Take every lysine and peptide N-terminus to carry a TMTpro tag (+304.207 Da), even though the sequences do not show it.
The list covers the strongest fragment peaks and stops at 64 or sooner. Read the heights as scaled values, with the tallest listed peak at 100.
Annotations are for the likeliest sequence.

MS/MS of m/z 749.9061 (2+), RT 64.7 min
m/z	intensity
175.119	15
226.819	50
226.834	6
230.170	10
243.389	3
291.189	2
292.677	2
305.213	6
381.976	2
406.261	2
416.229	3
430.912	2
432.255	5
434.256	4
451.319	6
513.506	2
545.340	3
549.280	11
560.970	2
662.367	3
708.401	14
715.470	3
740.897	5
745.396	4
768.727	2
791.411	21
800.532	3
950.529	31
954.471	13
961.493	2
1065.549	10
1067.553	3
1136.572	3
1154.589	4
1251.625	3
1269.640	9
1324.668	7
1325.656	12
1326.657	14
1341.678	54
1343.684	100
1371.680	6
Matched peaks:
175.119: y1
305.213: tag ion
406.261: a1
432.255: y4
434.256: b1
545.340: y5
549.280: b2
662.367: b3
708.401: y6
740.897: precursor-H2O++
791.411: b4
950.529: y8
954.471: b5
1065.549: y9
1067.553: b6
1136.572: b7-H2O
1154.589: b7
ID: EDLEYISAVR
Match confidence: 0.99
Mods: only the fixed ones
Molecular formula: C60[13C]7H108N14[15N]2O22
Calculated mass: 1497.8000 Da
Error: -1.5 ppm
Intensity explained: 33%
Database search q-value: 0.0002
Source protein: L,D-TPase catalytic domain-containing protein (Bd3741, Q6MH22)
Order not shown by the fragments: A8-V9

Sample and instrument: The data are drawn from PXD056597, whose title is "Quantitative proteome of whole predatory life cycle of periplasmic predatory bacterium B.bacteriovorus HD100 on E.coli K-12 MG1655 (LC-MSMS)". The sample comes from Bdellovibrio bacteriovorus HD100. Digest: trypsin. Instrument of acquisition: Orbitrap Fusion Lumos.